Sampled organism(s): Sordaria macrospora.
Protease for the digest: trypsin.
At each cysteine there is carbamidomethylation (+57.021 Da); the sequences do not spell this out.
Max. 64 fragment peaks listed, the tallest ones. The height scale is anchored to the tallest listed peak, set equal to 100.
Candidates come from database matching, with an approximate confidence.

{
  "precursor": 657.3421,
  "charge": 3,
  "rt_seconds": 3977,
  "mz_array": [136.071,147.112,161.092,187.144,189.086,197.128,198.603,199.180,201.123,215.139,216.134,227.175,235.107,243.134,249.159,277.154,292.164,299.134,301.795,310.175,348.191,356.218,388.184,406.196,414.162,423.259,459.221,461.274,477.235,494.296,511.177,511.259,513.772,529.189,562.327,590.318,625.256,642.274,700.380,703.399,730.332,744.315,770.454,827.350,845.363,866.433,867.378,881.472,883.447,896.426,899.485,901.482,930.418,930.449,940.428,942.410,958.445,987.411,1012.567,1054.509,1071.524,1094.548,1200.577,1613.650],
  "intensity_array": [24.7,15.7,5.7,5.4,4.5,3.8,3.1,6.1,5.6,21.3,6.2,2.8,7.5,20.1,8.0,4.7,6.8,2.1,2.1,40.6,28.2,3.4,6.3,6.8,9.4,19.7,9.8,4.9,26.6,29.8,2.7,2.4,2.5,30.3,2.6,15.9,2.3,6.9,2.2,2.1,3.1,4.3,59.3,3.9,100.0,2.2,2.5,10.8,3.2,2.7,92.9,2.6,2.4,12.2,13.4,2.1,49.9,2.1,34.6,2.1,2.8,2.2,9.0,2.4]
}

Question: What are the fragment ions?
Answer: y1 +K = 147.112 | y2 +Y = 310.175 | y3 +L = 423.259 | y4 +A = 494.296 | y7 +EIY = 899.485 | y8 +L = 1012.567 | b2 +TS = 189.086 | b7 = 730.332 | b8 +D = 845.363 | b9 +L = 958.445 | b10 +L = 1071.524 | b11 +E = 1200.577 | y2-H2O = 292.164 | y7-H2O = 881.472 | b8-H2O = 827.350 | b9-H2O = 940.428 | b10-NH3 = 1054.509 | a2 = 161.092 | a9 = 930.449 | int(LL-CO) = 199.180 | int(LE-CO) = 215.139 | int(SK) = 216.134 | int(LL) = 227.175 | int(YA) = 235.107 | int(LE) = 243.134 | int(IY-CO) = 249.159 | int(IY) = 277.154 | int(PSN) = 299.134 | int(IYA) = 348.191 | int(LLE) = 356.218 | int(EIY-H2O) = 388.184 | int(EIY) = 406.196 | int(PSND) = 414.162 | int(IYAL) = 461.274 | int(EIYA) = 477.235 | int(PSNDD) = 529.189 | int(PSNDDL) = 642.274

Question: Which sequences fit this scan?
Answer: TSKPSNDDLLEIYALYK
Confidence in the match: 0.99

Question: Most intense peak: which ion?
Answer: For m/z 845.363, the assignment is b8: the first 8 residues (TSKPSNDD), charge 1+.

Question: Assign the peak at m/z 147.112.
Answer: The identity of the m/z 147.112 peak is y1: the last residue (K), charge 1+.

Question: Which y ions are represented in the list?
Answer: y1, y2, y3, y4, y7 and y8.

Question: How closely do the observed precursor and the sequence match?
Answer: Theoretical m/z 657.3421; mass error 0.0 ppm.